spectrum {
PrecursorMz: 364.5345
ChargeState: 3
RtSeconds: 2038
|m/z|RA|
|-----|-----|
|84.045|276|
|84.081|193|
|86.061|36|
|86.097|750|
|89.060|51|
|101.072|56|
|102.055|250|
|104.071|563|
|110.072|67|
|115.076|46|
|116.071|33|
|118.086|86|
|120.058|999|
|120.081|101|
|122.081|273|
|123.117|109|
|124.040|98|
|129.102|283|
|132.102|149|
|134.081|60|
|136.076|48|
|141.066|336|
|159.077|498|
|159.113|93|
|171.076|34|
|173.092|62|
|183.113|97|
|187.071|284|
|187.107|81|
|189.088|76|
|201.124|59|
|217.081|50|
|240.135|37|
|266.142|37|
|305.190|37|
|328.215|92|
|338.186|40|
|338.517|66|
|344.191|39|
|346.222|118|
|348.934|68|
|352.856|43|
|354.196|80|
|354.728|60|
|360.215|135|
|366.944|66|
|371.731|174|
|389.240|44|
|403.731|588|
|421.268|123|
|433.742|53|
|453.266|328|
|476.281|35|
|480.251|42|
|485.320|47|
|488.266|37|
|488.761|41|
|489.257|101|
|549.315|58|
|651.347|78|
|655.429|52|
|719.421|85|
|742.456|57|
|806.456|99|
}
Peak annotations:
- 86.10: immonium L/I
- 403.73: y7++
- 159.08: a2
- 453.27: y8++
- 187.07: b2
- 84.05: immonium E-H2O
- 102.06: immonium E
- 84.08: immonium K-NH3
- 371.73: y7-CH4SO++
- 360.22: y6++
- 421.27: y8-CH4SO++
- 806.46: y7
- 328.22: y6-CH4SO++
- 118.09: y1
- 719.42: y6
- 549.32: y4
- 742.46: y7-CH4SO
- 655.43: y6-CH4SO
- 485.32: y4-CH4SO
Possible sequences:
- GEVSGLM[+15.9949]RKV (firm)
Modified residues: oxidation on M7; Molecular formula: C45H82N14O15S; Theoretical neutral mass: 1090.5805 Da; Precursor mass error: +1.1 ppm; Bonds covered: 5 of 9; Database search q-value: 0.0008; Protein's organism: Homo sapiens; Observed mass: 1090.582 Da; Order not fixed by the main ion series: G1-E2, G5-L6, M7-K9

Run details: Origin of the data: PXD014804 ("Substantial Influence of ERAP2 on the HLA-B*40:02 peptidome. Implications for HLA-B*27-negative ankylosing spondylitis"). Sample origin: Homo sapiens. Recorded for this sample: strain: HMy2.C1R transfected with HLA-B*40:02; material: B lymphoblastoid cells; extract: HLA class I-bound peptides (W6/32 immunoaffinity, acid elution). Data were acquired on peptides that had not been treated with a protease. Instrument: Q Exactive (fragmentation by HCD).